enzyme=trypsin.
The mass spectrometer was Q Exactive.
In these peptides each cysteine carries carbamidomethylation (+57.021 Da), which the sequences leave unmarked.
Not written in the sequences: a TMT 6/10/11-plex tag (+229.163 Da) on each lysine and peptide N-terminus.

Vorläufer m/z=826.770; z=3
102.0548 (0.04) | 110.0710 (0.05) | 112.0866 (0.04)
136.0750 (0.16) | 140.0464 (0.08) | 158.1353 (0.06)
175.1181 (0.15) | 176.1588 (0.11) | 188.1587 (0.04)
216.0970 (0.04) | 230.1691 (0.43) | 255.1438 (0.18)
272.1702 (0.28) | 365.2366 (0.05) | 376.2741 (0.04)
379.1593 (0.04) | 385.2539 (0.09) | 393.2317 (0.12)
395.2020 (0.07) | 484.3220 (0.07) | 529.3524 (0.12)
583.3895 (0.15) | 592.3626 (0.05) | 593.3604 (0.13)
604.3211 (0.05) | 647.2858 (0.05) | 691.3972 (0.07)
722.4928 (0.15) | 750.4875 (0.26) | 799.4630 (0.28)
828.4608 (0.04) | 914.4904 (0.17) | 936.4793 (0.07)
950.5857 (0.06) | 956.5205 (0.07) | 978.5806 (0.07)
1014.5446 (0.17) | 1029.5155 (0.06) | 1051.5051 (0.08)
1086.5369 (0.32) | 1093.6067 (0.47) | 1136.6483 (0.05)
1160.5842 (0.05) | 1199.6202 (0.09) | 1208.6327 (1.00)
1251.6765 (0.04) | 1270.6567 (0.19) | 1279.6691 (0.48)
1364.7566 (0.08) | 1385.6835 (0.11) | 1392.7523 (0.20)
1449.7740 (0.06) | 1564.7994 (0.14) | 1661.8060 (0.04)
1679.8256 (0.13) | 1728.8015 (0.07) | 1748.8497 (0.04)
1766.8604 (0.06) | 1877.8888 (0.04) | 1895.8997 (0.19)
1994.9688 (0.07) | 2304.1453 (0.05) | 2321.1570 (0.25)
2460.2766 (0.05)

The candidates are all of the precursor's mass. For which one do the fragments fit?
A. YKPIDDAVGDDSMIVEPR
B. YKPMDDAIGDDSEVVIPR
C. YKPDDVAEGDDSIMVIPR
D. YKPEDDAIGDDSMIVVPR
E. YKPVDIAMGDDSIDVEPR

Candidate B, YKPMDDAIGDDSEVVIPR. Matching b and y ions: 6 for A, 26 for B, 9 for C, 8 for D and 6 for E.

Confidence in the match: 99%
Assignments:
102.0548	immonium E
112.0866	immonium R-17
136.0750	immonium Y
175.1181	y1
230.1691	tag ion
255.1438	y2-17
272.1702	y2
365.2366	a1
385.2539	y3
393.2317	b1
484.3220	y4
583.3895	y5
722.4928	a2
750.4875	b2
799.4630	y7
914.4904	y8
950.5857	a4
978.5806	b4
1029.5155	y9
1086.5369	y10
1093.6067	b5
1199.6202	y11
1208.6327	b6
1251.6765	a7
1270.6567	y12
1279.6691	b7
1364.7566	a8
1385.6835	y13
1392.7523	b8
1449.7740	b9
1564.7994	b10
1661.8060	b11-18
1679.8256	b11
1728.8015	y16
1748.8497	b12-18
1766.8604	b12
1877.8888	b13-18
1895.8997	b13
1994.9688	b14